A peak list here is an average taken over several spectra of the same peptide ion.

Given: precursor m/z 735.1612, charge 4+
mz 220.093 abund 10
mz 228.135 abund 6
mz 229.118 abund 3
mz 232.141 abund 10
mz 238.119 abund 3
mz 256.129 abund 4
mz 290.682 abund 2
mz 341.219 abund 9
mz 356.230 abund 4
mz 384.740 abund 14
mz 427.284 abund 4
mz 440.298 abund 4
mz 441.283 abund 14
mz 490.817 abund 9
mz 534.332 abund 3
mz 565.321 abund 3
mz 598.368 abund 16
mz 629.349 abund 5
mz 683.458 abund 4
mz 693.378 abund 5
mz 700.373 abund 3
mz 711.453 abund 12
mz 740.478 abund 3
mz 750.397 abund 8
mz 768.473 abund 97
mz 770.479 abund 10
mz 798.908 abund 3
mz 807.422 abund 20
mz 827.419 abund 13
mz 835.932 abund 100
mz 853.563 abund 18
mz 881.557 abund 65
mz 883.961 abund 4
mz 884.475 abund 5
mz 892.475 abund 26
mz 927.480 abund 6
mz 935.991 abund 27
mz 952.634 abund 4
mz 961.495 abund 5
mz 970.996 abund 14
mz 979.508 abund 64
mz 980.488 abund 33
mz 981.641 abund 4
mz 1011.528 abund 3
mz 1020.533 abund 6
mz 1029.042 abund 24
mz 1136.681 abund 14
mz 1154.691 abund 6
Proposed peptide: RAVITGLGIVSSIGNNQQEVLASLREGR, probability 0.99
Modified residues: none
Molecular formula: C124H217N41O41
Theoretical neutral mass: 2936.6156 Da
Matched intensity: 89%
Bonds covered: 15 of 27
Protein match: 3-oxoacyl-[acyl-carrier-protein] synthase 1 (fabB, P0A953)
Position in protein: 3-30
Protein's organism: Escherichia coli
Stretches of unproven order: R1-I4, T5-G6, E19-E26, G27-R28
Peaks accounted for:
- 228.135: int GLG
- 229.118: int EV
- 232.141: y2
- 290.682: b6-H2O++
- 341.219: int GLGI
- 356.230: b7++
- 384.740: b8++
- 440.298: b4
- 441.283: b9++
- 490.817: b10++
- 534.332: b11++
- 565.321: y10++
- 598.368: b6
- 629.349: y11++
- 683.458: a7
- 693.378: y12++
- 700.373: y6-NH3
- 711.453: b7
- 740.478: a8
- 750.397: y13++
- 768.473: b8
- 798.908: y14-NH3++
- 807.422: y14++
- 827.419: y15-NH3++
- 835.932: y15++
- 853.563: a9
- 881.557: b9
- 883.961: y16-NH3++
- 884.475: y16-NH3++ 13C
- 892.475: y16++
- 927.480: y17-NH3++
- 935.991: y17++
- 970.996: y18-NH3++
- 979.508: y18++
- 1020.533: y19-NH3++
- 1029.042: y19++
- 1136.681: b12-H2O
- 1154.691: b12

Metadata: Organism(s): Escherichia coli. Fragmentation mode: HCD.